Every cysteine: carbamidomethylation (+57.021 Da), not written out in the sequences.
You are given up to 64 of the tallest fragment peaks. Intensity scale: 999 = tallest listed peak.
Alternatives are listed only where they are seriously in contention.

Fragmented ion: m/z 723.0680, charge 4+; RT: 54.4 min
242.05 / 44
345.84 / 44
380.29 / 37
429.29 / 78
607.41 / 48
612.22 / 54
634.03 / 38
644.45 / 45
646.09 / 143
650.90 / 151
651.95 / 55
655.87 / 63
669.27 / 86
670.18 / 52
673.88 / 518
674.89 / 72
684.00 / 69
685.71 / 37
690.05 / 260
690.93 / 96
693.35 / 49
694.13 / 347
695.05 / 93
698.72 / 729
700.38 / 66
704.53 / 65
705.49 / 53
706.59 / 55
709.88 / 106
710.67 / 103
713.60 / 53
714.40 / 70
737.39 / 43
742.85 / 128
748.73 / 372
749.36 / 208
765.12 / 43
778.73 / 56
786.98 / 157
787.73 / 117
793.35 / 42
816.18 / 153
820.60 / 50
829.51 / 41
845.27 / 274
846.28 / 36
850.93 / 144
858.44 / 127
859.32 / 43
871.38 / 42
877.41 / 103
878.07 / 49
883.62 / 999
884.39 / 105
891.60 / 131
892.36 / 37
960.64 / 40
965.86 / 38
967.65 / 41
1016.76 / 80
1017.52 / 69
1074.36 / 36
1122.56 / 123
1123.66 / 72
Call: LQDSSDPDTGSEEEVSSRLS(ph)PPHSPR
Confidence: 0.90
Other possibilities: none in contention
Mods: phosphorylation on S20
Formula: C114H182N35O51P
Calculated mass: 2888.2462 Da
Error: -1.1 ppm
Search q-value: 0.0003
Protein: Rho guanine nucleotide exchange factor 2 (Arhgef2, Q60875)
Residues: 936-961
Residues whose order the peaks leave open: L1-Q2, D3-S4, P7-T9, G10-V15, S16-S20, P21-R26
Fragment ions:
242.05 / 44 <b2>
345.84 / 44 <?>
380.29 / 37 <?>
429.29 / 78 <?>
607.41 / 48 <?>
612.22 / 54 <?>
634.03 / 38 <?>
644.45 / 45 <?>
646.09 / 143 <b6>
650.90 / 151 <y11++>
651.95 / 55 <?>
655.87 / 63 <?>
669.27 / 86 <?>
670.18 / 52 <?>
673.88 / 518 <?>
674.89 / 72 <?>
684.00 / 69 <?>
685.71 / 37 <?>
690.05 / 260 <y6>
690.93 / 96 <y6 iso1>
693.35 / 49 <?>
694.13 / 347 <?>
695.05 / 93 <?>
698.72 / 729 <precursor-H3PO4++++>
700.38 / 66 <?>
704.53 / 65 <?>
705.49 / 53 <?>
706.59 / 55 <?>
709.88 / 106 <?>
710.67 / 103 <?>
713.60 / 53 <?>
714.40 / 70 <?>
737.39 / 43 <?>
742.85 / 128 <?>
748.73 / 372 <y20+++>
749.36 / 208 <?>
765.12 / 43 <?>
778.73 / 56 <?>
786.98 / 157 <y21+++>
787.73 / 117 <?>
793.35 / 42 <?>
816.18 / 153 <y22+++>
820.60 / 50 <?>
829.51 / 41 <?>
845.27 / 274 <y23+++ or y15-H3PO4++>
846.28 / 36 <?>
850.93 / 144 <?>
858.44 / 127 <?>
859.32 / 43 <?>
871.38 / 42 <?>
877.41 / 103 <?>
878.07 / 49 <?>
883.62 / 999 <y24+++>
884.39 / 105 <?>
891.60 / 131 <?>
892.36 / 37 <?>
960.64 / 40 <?>
965.86 / 38 <y17++>
967.65 / 41 <?>
1016.76 / 80 <b19++ or y18++>
1017.52 / 69 <?>
1074.36 / 36 <?>
1122.56 / 123 <y20++>
1123.66 / 72 <?>

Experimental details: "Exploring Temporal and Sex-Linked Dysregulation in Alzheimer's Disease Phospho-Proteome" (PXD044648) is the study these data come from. Sample species: Mus musculus. Recorded for this sample: material: hippocampus; time: 9 months of age; extract: TiO2-enriched phosphopeptides. The peptides result from digestion with trypsin. The mass spectrometer used was LTQ Orbitrap Elite, with CID as the fragmentation method. Low-resolution MS/MS; allow 0.5 m/z on fragment masses.